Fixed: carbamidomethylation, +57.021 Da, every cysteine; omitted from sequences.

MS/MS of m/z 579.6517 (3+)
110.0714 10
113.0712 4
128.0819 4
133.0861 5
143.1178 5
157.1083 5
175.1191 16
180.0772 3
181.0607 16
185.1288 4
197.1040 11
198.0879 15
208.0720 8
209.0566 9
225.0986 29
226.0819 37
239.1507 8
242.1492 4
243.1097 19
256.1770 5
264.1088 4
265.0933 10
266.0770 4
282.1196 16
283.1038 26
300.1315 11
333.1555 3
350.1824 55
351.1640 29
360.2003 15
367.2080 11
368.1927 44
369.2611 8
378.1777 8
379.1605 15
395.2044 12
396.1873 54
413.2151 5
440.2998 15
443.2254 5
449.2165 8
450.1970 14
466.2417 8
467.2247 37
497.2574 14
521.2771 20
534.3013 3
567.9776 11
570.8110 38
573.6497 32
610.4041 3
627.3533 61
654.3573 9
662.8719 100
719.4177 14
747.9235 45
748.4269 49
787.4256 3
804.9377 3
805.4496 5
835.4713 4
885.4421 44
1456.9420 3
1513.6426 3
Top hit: QNGLALVRPPGHHGQR (secure, 99%)
Mods: none; Precursor mass error: -0.6 ppm; From protein: Polyamine deacetylase HDAC10 (HDAC10, Q969S8); Protein's organism: Homo sapiens; Measured neutral mass: 1735.933 Da; Order not shown by the fragments: P9-H12, G14-Q15
Identified fragments:
mz,ion
662.8719,y12(2+)
627.3533,y11(2+)
396.1873,b4-NH3
748.4269,y14(2+) iso1
747.9235,y14(2+)
885.4421,y8
570.8110,y10(2+)
226.0819,b2-NH3
467.2247,b5-NH3
573.6497,prec-H2O(3+)
225.0986,b2-H2O
283.1038,b3-NH3
521.2771,y9(2+)
243.1097,b2
175.1191,y1
282.1196,b3-H2O
360.2003,y3
440.2998,internal-ALVR
497.2574,y4
719.4177,y13(2+)
395.2044,b4-H2O
300.1315,b3
110.0714,immonium H
654.3573,y12-NH3(2+)
466.2417,b5-H2O
369.2611,internal-LVR
443.2254,y8(2+)
256.1770,internal-VR
413.2151,b4
157.1083,y1-H2O
242.1492,internal-GLA
185.1288,internal-LA
835.4713,b8-NH3
804.9377,y15(2+)

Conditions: Sampled organism(s): Homo sapiens. Peptides were fragmented with HCD.